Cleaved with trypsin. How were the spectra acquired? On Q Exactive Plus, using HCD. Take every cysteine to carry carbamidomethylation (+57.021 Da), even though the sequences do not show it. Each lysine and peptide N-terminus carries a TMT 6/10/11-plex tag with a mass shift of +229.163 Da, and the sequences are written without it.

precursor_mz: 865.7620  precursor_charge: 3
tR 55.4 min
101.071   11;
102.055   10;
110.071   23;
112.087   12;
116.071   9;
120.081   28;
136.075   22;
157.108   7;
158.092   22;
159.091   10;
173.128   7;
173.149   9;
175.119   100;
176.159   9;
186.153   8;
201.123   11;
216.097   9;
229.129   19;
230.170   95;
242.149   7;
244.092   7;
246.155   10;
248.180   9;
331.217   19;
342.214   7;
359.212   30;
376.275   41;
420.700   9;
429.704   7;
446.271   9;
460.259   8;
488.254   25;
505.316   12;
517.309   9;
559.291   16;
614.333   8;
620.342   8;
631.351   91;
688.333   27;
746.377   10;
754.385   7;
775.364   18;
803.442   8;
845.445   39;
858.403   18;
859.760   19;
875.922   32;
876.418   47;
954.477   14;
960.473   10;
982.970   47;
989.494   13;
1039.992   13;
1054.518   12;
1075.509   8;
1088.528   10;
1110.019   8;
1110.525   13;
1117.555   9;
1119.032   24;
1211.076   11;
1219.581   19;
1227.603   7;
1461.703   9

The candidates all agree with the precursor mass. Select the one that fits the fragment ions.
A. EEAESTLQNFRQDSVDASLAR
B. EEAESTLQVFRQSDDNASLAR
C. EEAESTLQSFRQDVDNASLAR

EEAESTLQSFRQDVDNASLAR, choice C. Matched b and y ion counts: 18 for A, 21 for B and 26 for C.

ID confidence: 99%
Explained peaks: [(175.119, "y1"), (246.155, "y2"), (446.271, "y4"), (517.309, "y5"), (631.351, "y6"), (746.377, "y7"), (845.445, "y8"), (960.473, "y9"), (1088.528, "y10"), (954.477, "y17^2"), (1054.518, "y19^2"), (359.212, "b1"), (488.254, "b2"), (559.291, "b3"), (688.333, "b4"), (775.364, "b5"), (876.418, "b6"), (989.494, "b7"), (1117.555, "b8"), (754.385, "b11^2"), (875.922, "b13^2"), (982.970, "b15^2"), (1039.992, "b16^2"), (1075.509, "b17^2"), (1119.032, "b18^2"), (1211.076, "b20^2"), (157.108, "y1-H2O"), (158.092, "y1-NH3"), (229.129, "y2-NH3"), (342.214, "y3-NH3"), (1227.603, "y11-NH3"), (1461.703, "y13-NH3"), (858.403, "b6-H2O"), (1110.019, "b18-H2O^2"), (331.217, "a1"), (460.259, "a2"), (859.760, "parent-H2O^3"), (173.128, "int SL-CO"), (201.123, "int SL"), (216.097, "int QS"), (242.149, "int LQ"), (244.092, "int QD"), (101.071, "Q immonium"), (102.055, "E immonium"), (112.087, "R-NH3 immonium"), (120.081, "F immonium"), (230.170, "intact tag"), (1110.525, "b18-H2O^2+i")]